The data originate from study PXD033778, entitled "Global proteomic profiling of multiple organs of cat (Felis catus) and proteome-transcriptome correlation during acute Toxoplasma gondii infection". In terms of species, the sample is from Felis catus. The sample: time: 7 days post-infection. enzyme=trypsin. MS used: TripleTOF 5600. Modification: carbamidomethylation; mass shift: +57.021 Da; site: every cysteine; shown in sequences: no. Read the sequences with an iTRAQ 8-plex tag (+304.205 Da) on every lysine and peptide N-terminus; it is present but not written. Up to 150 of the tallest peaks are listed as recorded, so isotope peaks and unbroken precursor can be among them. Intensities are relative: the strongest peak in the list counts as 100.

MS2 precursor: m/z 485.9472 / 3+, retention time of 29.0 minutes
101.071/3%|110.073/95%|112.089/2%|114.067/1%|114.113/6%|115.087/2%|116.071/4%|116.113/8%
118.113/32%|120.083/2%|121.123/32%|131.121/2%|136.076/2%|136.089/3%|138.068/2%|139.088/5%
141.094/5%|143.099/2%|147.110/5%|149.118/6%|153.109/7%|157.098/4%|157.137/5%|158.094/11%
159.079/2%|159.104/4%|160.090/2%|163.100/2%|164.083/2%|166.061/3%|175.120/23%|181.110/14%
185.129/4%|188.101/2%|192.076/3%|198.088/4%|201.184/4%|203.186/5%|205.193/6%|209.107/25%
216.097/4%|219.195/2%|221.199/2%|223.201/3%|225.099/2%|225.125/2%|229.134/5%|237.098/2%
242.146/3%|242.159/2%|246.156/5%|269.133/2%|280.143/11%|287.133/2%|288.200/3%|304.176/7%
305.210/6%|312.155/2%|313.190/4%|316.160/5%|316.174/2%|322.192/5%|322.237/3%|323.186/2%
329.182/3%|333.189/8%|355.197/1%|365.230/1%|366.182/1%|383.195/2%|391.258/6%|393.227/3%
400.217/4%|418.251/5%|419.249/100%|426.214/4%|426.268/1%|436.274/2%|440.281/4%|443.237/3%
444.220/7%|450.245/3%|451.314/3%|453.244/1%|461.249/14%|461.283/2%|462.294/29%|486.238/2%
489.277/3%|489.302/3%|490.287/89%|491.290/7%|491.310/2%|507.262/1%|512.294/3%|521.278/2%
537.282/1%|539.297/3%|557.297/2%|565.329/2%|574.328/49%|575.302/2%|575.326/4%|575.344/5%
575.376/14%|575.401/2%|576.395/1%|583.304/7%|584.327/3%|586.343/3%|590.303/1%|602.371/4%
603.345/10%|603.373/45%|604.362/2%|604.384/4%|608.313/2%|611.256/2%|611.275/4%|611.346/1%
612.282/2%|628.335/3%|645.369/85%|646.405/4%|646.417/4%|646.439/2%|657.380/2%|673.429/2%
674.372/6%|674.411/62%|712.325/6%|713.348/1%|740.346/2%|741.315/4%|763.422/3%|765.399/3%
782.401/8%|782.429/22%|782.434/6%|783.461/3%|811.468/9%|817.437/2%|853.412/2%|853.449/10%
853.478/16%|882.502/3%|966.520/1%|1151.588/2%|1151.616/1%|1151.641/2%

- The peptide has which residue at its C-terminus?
  The residue is arginine (R).

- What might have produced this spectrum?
    NALAHALQSAR, probability 99%

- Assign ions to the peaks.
  101.07 [immonium Q], 110.07 [immonium H], 114.11 [reporter], 116.11 [reporter], 118.11 [reporter], 121.12 [reporter], 158.09 [y1-NH3], 175.12 [y1], 185.13 [int. AL], 188.10 [int. QS-CO], 198.09 [int. QS-H2O], 216.10 [int. QS], 229.13 [y2-NH3], 246.16 [y2], 287.13 [int. QSA], 305.21 [tag ion], 316.16 [y3-NH3], 323.19 [y6 2+], 329.18 [int. LQS], 333.19 [y3], 383.20 [y7-NH3 2+], 391.26 [a1], 400.22 [int. ALQS], 419.25 [b1], 443.24 [y4-H2O], 444.22 [y4-NH3], 450.25 [int. HALQ], 461.25 [y4], 462.29 [a2], 489.30 [b7-H2O 2+], 490.29 [b2], 491.29 [b2 isotope], 557.30 [y5-NH3], 574.33 [y5], 575.33 [y5 isotope], 575.38 [a3], 586.34 [b3-NH3], 603.37 [b3], 628.34 [y6-NH3], 645.37 [y6], 646.42 [a4], 657.38 [b4-NH3], 674.41 [b4], 765.40 [y7-NH3], 782.43 [y7], 811.47 [b5], 853.48 [y8], 882.50 [b6]

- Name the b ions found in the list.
  b1, b2, b3, b4, b5 and b6.

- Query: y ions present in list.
  y1, y2, y3, y4, y5, y6, y7 and y8.

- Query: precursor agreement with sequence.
  The error is -4.3 ppm relative to the theoretical m/z of 485.9493.

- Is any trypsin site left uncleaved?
  None were missed.